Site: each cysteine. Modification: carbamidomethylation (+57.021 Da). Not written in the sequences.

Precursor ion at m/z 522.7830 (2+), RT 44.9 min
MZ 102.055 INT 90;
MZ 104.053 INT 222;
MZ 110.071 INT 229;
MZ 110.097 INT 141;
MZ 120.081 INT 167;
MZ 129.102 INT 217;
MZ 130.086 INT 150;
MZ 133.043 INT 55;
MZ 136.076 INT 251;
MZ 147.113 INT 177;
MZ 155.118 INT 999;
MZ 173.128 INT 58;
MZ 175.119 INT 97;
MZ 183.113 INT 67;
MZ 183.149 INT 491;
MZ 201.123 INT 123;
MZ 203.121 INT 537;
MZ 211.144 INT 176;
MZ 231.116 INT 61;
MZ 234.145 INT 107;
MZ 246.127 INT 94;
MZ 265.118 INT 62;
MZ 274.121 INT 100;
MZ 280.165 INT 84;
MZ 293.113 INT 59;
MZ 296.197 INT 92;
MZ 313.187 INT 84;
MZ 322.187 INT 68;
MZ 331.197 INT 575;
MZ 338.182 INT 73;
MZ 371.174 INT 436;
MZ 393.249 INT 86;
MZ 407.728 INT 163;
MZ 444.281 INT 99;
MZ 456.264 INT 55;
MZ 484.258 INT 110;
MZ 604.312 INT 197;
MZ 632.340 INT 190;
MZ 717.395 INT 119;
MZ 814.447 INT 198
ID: VMPICLPSK
Confidence: firm
Modified residues: only the fixed ones
Explained intensity: 48%
Backbone bonds with an ion: 7 of 8
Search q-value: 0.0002
Measured neutral mass: 1043.551 Da
Labelled peaks: 331.20 = y3, 203.12 = a2, 371.17 = internal-PIC, 104.05 = immonium M, 129.10 = y1-H2O, 814.45 = y7, 604.31 = y5, 147.11 = y1, 407.73 = y7 2+, 130.09 = y1-NH3, 717.40 = y6, 484.26 = internal-PICL, 234.15 = y2, 444.28 = y4, 313.19 = y3-H2O, 231.12 = b2, 133.04 = immonium C(cam)

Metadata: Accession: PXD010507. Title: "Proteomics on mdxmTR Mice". The sample derives from Mus musculus. The sample: strain: mdxmTR; material: skeletal muscle. Digestion protease: trypsin. Run on Q Exactive.